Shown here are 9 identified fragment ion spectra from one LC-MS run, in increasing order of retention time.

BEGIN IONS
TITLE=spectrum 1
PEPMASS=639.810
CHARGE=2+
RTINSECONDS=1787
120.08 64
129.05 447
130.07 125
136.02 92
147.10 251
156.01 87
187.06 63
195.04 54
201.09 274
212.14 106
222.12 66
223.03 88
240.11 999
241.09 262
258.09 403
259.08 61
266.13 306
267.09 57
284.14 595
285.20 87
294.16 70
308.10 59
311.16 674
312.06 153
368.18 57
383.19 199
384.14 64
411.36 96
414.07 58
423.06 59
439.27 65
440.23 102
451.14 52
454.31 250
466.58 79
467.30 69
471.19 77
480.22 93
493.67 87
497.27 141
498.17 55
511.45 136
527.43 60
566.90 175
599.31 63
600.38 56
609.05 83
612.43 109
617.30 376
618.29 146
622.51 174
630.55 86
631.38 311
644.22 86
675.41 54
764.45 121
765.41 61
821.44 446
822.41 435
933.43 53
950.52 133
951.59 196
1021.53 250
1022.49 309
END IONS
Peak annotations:
- immonium F, 120.08
- y1-H2O, 129.05
- immonium Y, 136.02
- y1, 147.10
- b2-H2O, 240.11
- b2, 258.09
- y2-H2O, 266.13
- y2, 284.14
- b3-H2O, 311.16
- y3, 383.19
- y3 M+1, 384.14
- y7(2+), 411.36
- b4-H2O, 440.23
- y4, 454.31
- b5-H2O, 497.27
- y9(2+), 511.45
- y5-H2O, 599.31
- y5, 617.30
- y5 M+1, 618.29
- b6-H2O, 644.22
- y6, 764.45
- y6 M+1, 765.41
- y7, 821.44
- y8-NH3, 933.43
- y8, 950.52
- y9, 1021.53
Likeliest peptide: EQAEGFYAVHK
How sure: confident
Calculated monoisotopic mass: 1277.6041 Da
Intensity explained: 60%
Bond coverage: 9 of 10

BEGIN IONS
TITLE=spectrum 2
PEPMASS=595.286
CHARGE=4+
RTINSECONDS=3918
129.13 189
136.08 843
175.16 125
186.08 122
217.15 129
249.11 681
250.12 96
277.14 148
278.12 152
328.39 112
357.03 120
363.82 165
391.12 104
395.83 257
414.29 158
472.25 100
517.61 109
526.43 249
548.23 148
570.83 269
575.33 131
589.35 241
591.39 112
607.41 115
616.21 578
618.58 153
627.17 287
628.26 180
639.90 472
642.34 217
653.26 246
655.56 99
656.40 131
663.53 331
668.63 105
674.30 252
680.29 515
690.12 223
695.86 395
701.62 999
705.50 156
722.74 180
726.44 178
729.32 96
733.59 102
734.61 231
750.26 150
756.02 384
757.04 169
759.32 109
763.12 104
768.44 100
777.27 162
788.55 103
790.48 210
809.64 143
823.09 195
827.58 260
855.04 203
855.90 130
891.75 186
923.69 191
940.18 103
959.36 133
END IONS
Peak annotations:
- immonium Y, 136.08
- y1, 175.16
- a2, 249.11
- b2, 277.14
- b3, 391.12
- y6(2+), 395.83
- y15(3+), 616.21
- y5, 653.26
- y17(3+), 663.53
- y18(3+), 701.62
- y12(2+), 733.59
- y19(3+), 756.02
- y6, 790.48
- y15(2+), 923.69
Likeliest peptide: LYNAAHDQGMKDMLHFM[Oxidation]IAR
How sure: confident
Calculated monoisotopic mass: 2377.1130 Da
Intensity explained: 37%
Bond coverage: 8 of 19

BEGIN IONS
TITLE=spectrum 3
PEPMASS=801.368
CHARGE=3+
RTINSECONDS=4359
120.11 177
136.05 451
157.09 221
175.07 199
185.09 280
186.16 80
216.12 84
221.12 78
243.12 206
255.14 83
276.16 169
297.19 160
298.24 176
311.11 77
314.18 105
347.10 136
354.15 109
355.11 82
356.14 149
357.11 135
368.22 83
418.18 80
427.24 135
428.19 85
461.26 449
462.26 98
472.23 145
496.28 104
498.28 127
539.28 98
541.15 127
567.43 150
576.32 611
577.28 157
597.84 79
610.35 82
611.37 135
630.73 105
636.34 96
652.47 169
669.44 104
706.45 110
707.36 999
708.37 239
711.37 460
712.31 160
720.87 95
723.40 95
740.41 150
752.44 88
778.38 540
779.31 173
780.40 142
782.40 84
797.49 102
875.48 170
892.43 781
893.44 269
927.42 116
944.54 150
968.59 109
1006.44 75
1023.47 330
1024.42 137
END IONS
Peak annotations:
- immonium F, 120.11
- immonium Y, 136.05
- y1-H2O or a2, 157.09
- y1, 175.07
- b2, 185.09
- y2, 276.16
- b3, 298.24
- y3, 347.10
- y6(2+), 354.15
- b4, 427.24
- y4, 461.26
- y4 M+1, 462.26
- y5, 576.32
- y5 M+1, 577.28
- b6, 669.44
- y6, 707.36
- y6 M+1, 708.37
- b7-NH3, 723.40
- b7, 740.41
- y7, 778.38
- y7 M+1, 779.31
- b8, 797.49
- y8, 892.43
- y8 M+1, 893.44
- b9, 944.54
- y9-NH3, 1006.44
- y9, 1023.47
- y9 M+1, 1024.42
Likeliest peptide: ALLENQAGFYGSQMNAMDNATR
How sure: confident
Calculated monoisotopic mass: 2401.0791 Da
Intensity explained: 63%
Bond coverage: 16 of 21

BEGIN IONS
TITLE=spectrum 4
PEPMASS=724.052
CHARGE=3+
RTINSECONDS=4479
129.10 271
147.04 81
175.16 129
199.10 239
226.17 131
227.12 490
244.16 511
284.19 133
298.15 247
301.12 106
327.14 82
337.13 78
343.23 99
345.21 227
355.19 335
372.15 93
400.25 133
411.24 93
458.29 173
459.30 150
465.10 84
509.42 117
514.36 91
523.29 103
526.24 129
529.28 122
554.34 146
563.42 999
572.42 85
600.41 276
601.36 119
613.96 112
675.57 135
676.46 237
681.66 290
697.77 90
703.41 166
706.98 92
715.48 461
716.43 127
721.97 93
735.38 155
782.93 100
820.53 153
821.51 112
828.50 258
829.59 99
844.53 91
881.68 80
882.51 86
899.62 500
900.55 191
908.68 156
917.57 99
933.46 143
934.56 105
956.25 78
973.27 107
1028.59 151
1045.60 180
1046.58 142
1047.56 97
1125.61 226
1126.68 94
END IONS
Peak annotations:
- b2, 129.10
- y1, 147.04
- b3, 226.17
- y2-NH3, 227.12
- y2, 244.16
- b4-H2O, 337.13
- y3, 345.21
- b4, 355.19
- y4, 458.29
- b10(2+) or b6-NH3, 523.29
- y5, 529.28
- y11(2+) or y16(3+), 563.42
- y6, 600.41
- y6 M+1, 601.36
- y12(2+), 613.96
- b7, 703.41
- y7, 715.48
- y7 M+1, 716.43
- y8, 828.50
- y8 M+1, 829.59
- y16(2+), 844.53
- y9-NH3, 882.51
- y9, 899.62
- y9 M+1, 900.55
- y17(2+), 908.68
- y18(2+), 973.27
- y10, 1028.59
- b10, 1045.60
- b10 M+1, 1046.58
- y11, 1125.61
- y11 M+1, 1126.68
Likeliest peptide: AGPEQGYKLTPEALDAAITPK
How sure: confident
Calculated monoisotopic mass: 2169.1317 Da
Intensity explained: 63%
Bond coverage: 17 of 20

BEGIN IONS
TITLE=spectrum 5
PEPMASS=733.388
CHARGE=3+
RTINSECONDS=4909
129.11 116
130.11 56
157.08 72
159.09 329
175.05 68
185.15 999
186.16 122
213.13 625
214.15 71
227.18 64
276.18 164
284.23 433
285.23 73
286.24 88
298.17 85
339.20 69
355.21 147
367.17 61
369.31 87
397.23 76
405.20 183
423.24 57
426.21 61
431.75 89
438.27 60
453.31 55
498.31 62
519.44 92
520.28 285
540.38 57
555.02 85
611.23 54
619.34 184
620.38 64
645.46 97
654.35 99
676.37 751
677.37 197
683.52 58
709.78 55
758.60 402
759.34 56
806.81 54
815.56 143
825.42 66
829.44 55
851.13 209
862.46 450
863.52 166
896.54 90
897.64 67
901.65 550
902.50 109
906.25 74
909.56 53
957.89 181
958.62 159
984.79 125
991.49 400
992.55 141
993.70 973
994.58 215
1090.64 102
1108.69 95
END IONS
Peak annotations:
- y1-H2O, 157.08
- immonium W, 159.09
- y1, 175.05
- a2, 185.15
- b2, 213.13
- y2, 276.18
- b3, 284.23
- a4, 369.31
- b4, 397.23
- y3, 405.20
- y7(2+), 431.75
- b5, 498.31
- b10(2+), 519.44
- y4, 520.28
- b11(2+), 555.02
- y5, 619.34
- y5 M+1, 620.38
- y11(2+), 645.46
- y6, 676.37
- y6 M+1, 677.37
- b7, 683.52
- y12(2+), 709.78
- y13(2+), 758.60
- y14(2+), 815.56
- y15(2+), 851.13
- y7, 862.46
- y7 M+1, 863.52
- y16(2+), 901.65
- b9, 909.56
- y17(2+), 957.89
- y8, 991.49
- y8 M+1, 992.55
- y18(2+), 993.70
- y9 or b11-H2O, 1090.64
- b11, 1108.69
Likeliest peptide: VIALTANPEKAVEWGVDETR
How sure: confident
Calculated monoisotopic mass: 2197.1379 Da
Intensity explained: 78%
Bond coverage: 18 of 19

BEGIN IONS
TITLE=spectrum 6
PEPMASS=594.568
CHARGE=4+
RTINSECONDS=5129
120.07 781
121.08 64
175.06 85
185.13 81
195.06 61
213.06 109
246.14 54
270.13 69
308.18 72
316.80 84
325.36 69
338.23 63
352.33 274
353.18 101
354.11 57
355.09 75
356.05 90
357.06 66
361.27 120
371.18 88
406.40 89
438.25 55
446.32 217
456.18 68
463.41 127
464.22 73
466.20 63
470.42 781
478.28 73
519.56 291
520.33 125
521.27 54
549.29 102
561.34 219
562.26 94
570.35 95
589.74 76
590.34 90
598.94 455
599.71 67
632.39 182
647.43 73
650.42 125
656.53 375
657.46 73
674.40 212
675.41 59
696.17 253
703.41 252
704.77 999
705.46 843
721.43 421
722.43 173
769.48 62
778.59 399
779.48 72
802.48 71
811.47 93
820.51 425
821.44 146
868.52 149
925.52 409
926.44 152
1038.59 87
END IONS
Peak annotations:
- immonium F, 120.07
- y1, 175.06
- b2, 195.06
- y2, 246.14
- b3, 308.18
- b8(2+), 361.27
- y7(2+), 406.40
- y4, 446.32
- y9(2+), 463.41
- y14(3+), 470.42
- b5, 478.28
- b6, 549.29
- y5, 561.34
- y5 M+1, 562.26
- y11(2+) or y17-H2O(3+), 570.35
- y12(2+), 598.94
- b7-H2O, 632.39
- y13-H2O(2+), 647.43
- b7, 650.42
- y13(2+), 656.53
- y6, 674.40
- y6 M+1, 675.41
- b8-H2O, 703.41
- y14(2+), 704.77
- b8, 721.43
- b8 M+1, 722.43
- y15-H2O(2+), 769.48
- y15(2+), 778.59
- b9-H2O, 802.48
- y7, 811.47
- b9, 820.51
- b9 M+1, 821.44
- y8, 868.52
- y9, 925.52
- y9 M+1, 926.44
- y10, 1038.59
Likeliest peptide: GHIGLATAVFPDGTLGGHLDSLAR
How sure: confident
Calculated monoisotopic mass: 2374.2393 Da
Intensity explained: 70%
Bond coverage: 19 of 23

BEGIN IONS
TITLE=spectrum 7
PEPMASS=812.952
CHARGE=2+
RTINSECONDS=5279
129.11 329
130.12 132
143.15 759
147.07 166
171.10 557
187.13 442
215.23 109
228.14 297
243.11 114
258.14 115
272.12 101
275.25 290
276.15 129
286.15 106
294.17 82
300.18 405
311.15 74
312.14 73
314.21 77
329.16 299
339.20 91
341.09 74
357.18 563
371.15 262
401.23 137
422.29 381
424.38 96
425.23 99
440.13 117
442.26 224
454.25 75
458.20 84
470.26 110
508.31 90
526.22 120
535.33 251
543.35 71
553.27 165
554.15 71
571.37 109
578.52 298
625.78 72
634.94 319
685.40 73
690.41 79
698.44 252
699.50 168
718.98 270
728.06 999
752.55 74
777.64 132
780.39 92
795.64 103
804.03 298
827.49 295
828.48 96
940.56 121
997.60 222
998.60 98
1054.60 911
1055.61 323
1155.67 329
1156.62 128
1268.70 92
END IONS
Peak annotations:
- y1-H2O, 129.11
- a2, 143.15
- y1, 147.07
- b2, 171.10
- b3, 228.14
- y2-NH3, 258.14
- y2, 275.25
- a4, 329.16
- b4-H2O, 339.20
- b4, 357.18
- y3, 422.29
- a5, 442.26
- b5, 470.26
- y4, 535.33
- a6, 543.35
- b6-H2O, 553.27
- b6-H2O M+1, 554.15
- b6, 571.37
- y10(2+), 578.52
- y11-H2O(2+), 625.78
- y11(2+), 634.94
- b8, 685.40
- y12-H2O(2+), 690.41
- y5, 698.44
- y13(2+), 728.06
- y14(2+), 777.64
- b9-H2O, 780.39
- parent-H2O(2+), 804.03
- y6, 827.49
- y6 M+1, 828.48
- y7, 940.56
- y8, 997.60
- y8 M+1, 998.60
- y9, 1054.60
- y9 M+1, 1055.61
- y10, 1155.67
- y10 M+1, 1156.62
- y11, 1268.70
Likeliest peptide: AVGELTGGIEYLFKK
How sure: confident
Calculated monoisotopic mass: 1623.8872 Da
Intensity explained: 74%
Bond coverage: 14 of 14

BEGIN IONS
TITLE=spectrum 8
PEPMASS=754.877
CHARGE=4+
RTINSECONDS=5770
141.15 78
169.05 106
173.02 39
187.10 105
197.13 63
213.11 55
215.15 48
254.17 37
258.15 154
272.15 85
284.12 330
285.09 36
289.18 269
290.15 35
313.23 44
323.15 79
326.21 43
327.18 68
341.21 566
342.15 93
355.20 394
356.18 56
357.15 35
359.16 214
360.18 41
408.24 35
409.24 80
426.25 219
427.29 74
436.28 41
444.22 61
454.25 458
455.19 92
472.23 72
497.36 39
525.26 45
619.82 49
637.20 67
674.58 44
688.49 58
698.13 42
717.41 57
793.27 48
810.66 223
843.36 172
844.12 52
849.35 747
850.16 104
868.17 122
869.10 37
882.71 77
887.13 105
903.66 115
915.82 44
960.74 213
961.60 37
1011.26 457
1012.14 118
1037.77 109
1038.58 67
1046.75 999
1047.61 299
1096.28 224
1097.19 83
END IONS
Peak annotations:
- b3, 258.15
- y2-NH3, 272.15
- y2, 289.18
- b4-H2O, 341.21
- b4, 359.16
- b4 M+1, 360.18
- b5-H2O, 454.25
- b5-H2O M+1, 455.19
- b5, 472.23
- y10(2+), 619.82
- y11(2+), 688.49
- y6, 717.41
- y13(2+), 810.66
- y23(3+), 849.35
- y14(2+), 868.17
- y24(3+), 887.13
- y15(2+), 903.66
- y16(2+), 960.74
- y17(2+), 1011.26
- y18-H2O(2+), 1037.77
- y18(2+), 1046.75
- y19(2+), 1096.28
Likeliest peptide: SGLTIPADAVATNADIMHSYRDLLSDNR
How sure: confident
Calculated monoisotopic mass: 3015.4720 Da
Intensity explained: 60%
Bond coverage: 14 of 27

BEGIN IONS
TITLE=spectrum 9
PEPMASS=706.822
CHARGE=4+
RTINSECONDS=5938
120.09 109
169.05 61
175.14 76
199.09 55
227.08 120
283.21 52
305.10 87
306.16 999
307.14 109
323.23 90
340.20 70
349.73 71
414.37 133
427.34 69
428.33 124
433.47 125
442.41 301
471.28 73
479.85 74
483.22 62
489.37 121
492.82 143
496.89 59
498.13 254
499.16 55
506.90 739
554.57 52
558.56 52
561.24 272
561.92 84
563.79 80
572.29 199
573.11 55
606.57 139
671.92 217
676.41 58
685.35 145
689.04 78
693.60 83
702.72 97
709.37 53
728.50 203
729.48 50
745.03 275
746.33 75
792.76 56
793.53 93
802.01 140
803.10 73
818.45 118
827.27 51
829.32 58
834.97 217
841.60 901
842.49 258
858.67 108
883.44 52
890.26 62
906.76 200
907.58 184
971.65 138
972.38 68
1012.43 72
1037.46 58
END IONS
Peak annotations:
- immonium F, 120.09
- b2-NH3, 169.05
- y1, 175.14
- b3-H2O, 305.10
- y2, 306.16
- b3, 323.23
- y6(2+), 427.34
- b7(2+), 442.41
- b8(2+), 506.90
- b9(2+), 572.29
- y10(2+), 606.57
- y11(2+), 671.92
- b11-H2O(2+), 676.41
- b11(2+), 685.35
- parent-H2O(4+), 702.72
- y12(2+), 728.50
- b6, 746.33
- y14(2+), 841.60
- b7, 883.44
- y15(2+), 906.76
- y16(2+), 971.65
- b8, 1012.43
Likeliest peptide: ANHFFEHEMPELMGSVDRYLDMR
How sure: confident
Calculated monoisotopic mass: 2823.2567 Da
Intensity explained: 53%
Bond coverage: 11 of 22

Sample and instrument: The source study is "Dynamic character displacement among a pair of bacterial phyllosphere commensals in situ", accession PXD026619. The study's record names Rhizobium sp. Leaf68 and Sphingomonas sp. Leaf257. Two leaf commensal bacteria, Sphingomonas Leaf257 and Rhizobium Leaf68, were recovered from Arabidopsis phyllosphere after mono- or co-colonization and their proteomes compared. Growth on agar served as a reference to in planta conditions. The aim was to test whether co-occurrence shifts proteome allocation. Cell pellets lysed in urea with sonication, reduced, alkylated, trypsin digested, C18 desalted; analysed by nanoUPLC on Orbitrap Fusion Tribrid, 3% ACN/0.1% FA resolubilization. The digest was prepared with trypsin. Instrument: Orbitrap Fusion (fragmentation by HCD). Fragment m/z values are accurate only to about 0.5.